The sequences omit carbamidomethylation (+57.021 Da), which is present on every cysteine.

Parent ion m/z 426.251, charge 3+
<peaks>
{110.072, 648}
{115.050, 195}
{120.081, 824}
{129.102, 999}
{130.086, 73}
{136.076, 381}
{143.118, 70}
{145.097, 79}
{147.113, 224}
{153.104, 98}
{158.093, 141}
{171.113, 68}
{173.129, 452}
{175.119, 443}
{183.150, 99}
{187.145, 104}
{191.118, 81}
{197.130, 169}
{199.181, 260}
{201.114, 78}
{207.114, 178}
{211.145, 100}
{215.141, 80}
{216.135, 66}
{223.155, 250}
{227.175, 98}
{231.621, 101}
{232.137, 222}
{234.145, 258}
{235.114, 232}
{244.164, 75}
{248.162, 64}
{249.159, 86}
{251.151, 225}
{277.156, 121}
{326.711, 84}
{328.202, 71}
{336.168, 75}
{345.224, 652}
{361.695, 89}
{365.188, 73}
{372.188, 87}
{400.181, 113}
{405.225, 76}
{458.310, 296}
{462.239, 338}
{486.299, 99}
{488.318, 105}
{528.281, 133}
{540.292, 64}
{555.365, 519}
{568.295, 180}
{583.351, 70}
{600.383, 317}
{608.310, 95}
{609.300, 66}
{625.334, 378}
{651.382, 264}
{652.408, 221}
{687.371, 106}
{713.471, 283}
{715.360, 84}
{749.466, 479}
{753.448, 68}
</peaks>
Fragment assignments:
y_1: 175.119
y_2: 232.137
y_3: 345.224
y_4: 458.310
y_5: 555.365
y_6: 652.408
y_6^2+: 326.711
y_7: 749.466
b_2: 115.050
b_5: 400.181
b_6: 528.281
b_7: 625.334
b_8^2+: 361.695
y_1-NH3: 158.093
y_3-NH3: 328.202
b_7-NH3: 608.310
a_5: 372.188
Top hit: GGDGLKPPPIIGR
Conf.: 99%
Bond coverage: 9 of 12 | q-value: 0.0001 | Organism: Rattus norvegicus

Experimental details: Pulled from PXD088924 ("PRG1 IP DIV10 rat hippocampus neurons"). The sample was prepared from Rattus norvegicus. Sample details: material: primary hippocampal neurons, immunoprecipitate; time: 10 days in vitro. Peptides were produced with trypsin as the protease. Instrument for these spectra: Q Exactive HF-X. Fragments with a clear isotope pattern were recalculated as singly charged ions.